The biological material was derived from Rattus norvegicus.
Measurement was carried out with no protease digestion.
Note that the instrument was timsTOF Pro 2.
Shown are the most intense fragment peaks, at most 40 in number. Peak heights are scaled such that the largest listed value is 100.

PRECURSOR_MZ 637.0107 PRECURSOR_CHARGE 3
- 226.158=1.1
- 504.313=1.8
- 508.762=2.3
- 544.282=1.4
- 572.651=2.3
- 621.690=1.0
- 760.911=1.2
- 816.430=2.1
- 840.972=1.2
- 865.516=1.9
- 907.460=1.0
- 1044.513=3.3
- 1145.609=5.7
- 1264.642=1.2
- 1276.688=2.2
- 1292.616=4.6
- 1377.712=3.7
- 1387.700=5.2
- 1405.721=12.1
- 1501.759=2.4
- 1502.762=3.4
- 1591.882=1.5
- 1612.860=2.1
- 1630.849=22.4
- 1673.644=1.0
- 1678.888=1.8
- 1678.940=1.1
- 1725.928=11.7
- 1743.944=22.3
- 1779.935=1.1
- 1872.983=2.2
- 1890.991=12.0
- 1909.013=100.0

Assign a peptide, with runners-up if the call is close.
(ac)-STSFARKSHTFLPKIF (confidence 0.99)

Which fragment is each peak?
{"p": 1909.01, "b14": 1630.85, "b15": 1743.94, "b12": 1405.72, "b15-H2O": 1725.93, "b12-H2O": 1387.70, "b11": 1292.62, "a12": 1377.71, "b13": 1502.76, "b9": 1044.51, "b14-H2O": 1612.86, "y7": 865.52, "y4": 504.31, "y13": 1591.88, "a11": 1264.64, "y15": 1779.94, "y14": 1678.94, "b8": 907.46}

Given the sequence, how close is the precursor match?
Against the calculated m/z of 637.0159, the error is -8.1 ppm.

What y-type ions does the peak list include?
y4, y7, y13, y14 and y15.